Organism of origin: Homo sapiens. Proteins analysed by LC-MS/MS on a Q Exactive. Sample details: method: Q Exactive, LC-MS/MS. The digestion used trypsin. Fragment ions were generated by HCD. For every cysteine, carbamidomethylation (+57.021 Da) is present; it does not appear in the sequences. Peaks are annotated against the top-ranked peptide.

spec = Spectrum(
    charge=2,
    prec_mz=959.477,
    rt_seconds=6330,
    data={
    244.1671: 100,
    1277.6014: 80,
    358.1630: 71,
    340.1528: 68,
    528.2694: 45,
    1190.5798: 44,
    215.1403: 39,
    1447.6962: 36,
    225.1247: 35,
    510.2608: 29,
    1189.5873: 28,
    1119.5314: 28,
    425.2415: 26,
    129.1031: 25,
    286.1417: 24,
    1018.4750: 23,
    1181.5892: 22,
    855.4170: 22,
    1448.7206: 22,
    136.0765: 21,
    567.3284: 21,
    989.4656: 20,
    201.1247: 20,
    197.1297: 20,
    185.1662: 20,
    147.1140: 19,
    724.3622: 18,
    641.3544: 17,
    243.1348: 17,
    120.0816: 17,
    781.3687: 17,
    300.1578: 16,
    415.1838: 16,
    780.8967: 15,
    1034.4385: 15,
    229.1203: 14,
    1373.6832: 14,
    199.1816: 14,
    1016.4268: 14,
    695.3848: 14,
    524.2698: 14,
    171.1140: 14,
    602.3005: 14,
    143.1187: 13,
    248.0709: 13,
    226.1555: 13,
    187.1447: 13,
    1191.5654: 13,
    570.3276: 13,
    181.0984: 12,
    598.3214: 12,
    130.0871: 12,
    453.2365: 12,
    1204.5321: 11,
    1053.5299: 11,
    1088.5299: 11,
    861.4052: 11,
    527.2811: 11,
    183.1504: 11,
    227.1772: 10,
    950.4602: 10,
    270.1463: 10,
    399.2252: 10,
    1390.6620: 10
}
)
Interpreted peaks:
147.1140	y1 +K
244.1671	y2 +P
567.3284	y5 +HSV
695.3848	y7 +GA
855.4170	y8 +C
1018.4750	y9 +Y
1119.5314	y10 +T
1190.5798	y11 +A
1277.6014	y12 +S
1447.6962	y14 +GI
724.3622	y14++
780.8967	y15++ +I
243.1348	b2 +EL
358.1630	b3 +D
528.2694	b5 +IG
641.3544	b6 +I
129.1031	y1-H2O
130.0871	y1-NH3
226.1555	y2-H2O
225.1247	b2-H2O
340.1528	b3-H2O
453.2365	b4-H2O
510.2608	b5-H2O
215.1403	a2
950.4602	precursor-H2O++
143.1187	internal IG-CO
171.1140	internal IG
197.1297	internal VP
201.1247	internal IS
229.1203	internal LD
286.1417	internal DIG
399.2252	internal LDIG
136.0765	imm(Y)
Proposed peptides:
* ELDIGISATYCGAHSVPK: firm
Calculated monoisotopic mass: 1916.9302 Da | Intensity explained: 67% | From protein: Probable imidazolonepropionase (AMDHD1, Q96NU7) | Order taken from the database: E1-L2, G12-A13, H14-V16